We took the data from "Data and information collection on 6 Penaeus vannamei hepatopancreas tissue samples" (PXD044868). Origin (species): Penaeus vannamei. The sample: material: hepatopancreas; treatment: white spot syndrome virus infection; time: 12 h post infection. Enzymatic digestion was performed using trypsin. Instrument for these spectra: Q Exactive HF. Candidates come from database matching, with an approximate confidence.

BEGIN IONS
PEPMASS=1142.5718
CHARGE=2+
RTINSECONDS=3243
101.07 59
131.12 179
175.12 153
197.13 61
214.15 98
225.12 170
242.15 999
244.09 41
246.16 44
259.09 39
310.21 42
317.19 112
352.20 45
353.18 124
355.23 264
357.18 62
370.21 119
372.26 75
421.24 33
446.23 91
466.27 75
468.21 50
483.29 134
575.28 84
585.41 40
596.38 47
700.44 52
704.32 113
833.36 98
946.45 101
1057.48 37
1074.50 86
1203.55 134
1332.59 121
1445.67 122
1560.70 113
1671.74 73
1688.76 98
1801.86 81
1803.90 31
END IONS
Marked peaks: 101.07 is immonium Q, 175.12 is y1, 214.15 is a2, 225.12 is b2-NH3, 242.15 is b2, 244.09 is internal-QD, 246.16 is y2, 259.09 is internal-EE, 317.19 is y3, 355.23 is b3, 357.18 is internal-IQD, 370.21 is internal-QLQ, 446.23 is y4, 466.27 is b4-NH3, 483.29 is b4, 575.28 is y5, 596.38 is b5, 704.32 is y6, 833.36 is y7, 946.45 is y8, 1057.48 is y9-NH3, 1074.50 is y9, 1203.55 is y10, 1332.59 is y11, 1445.67 is y12, 1560.70 is y13, 1671.74 is y14-NH3, 1688.76 is y14, 1801.86 is y15
Possible identities:
1. LQLQIQDLEEQLEEEEAAR, 0.99
Modified residues: none | Mass error: +2.6 ppm | Matched intensity: 84% | Cleavages seen: 17 of 18 | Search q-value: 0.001 | Source protein: Putative myosin heavy chain, non-muscle-like (C7M84_023302, A0A3R7MQU7) | Protein positions: 477-495 | Observed mass: 2283.129 Da | Residues whose order the peaks leave open: L1-Q2